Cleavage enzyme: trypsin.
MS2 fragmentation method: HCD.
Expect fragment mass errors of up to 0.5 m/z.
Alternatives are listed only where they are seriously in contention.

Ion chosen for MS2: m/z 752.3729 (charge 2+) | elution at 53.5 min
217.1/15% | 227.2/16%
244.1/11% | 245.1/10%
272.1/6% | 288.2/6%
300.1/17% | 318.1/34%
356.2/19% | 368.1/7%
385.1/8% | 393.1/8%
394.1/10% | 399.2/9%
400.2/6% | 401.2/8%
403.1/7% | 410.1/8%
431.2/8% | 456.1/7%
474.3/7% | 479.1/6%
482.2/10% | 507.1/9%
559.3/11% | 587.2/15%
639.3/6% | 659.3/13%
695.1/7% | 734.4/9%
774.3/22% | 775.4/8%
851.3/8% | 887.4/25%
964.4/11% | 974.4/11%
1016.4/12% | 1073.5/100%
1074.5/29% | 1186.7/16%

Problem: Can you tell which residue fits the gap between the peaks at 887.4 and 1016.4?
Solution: The residue matching the gap of 129.0 is glutamate (E), residue mass 129.0.

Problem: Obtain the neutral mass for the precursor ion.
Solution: 1502.731 Da, found by subtracting 1.00728 from the m/z and multiplying the difference by 2.

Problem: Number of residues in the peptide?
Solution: 13 amino acid residues.

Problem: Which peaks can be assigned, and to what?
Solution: [(288.2, "y2"), (401.2, "y3"), (659.3, "y5"), (774.3, "y6"), (887.4, "y7"), (1016.4, "y8"), (1073.5, "y9"), (1186.7, "y10"), (318.1, "b3"), (431.2, "b4"), (974.4, "b9"), (300.1, "b3-18"), (403.1, "a4"), (775.4, "y6 13C"), (1074.5, "y9 13C")]

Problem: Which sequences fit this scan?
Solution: ADMIGEIDEEILR (almost certain)

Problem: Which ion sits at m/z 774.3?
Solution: The signal at m/z 774.3 corresponds to y6, namely the last 6 residues (DEEILR), charge 1+.

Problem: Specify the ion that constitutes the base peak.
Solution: m/z 1073.5 represents y9, namely the last 9 residues (GEIDEEILR), charge 1+.

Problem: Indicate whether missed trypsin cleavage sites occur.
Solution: No site was missed.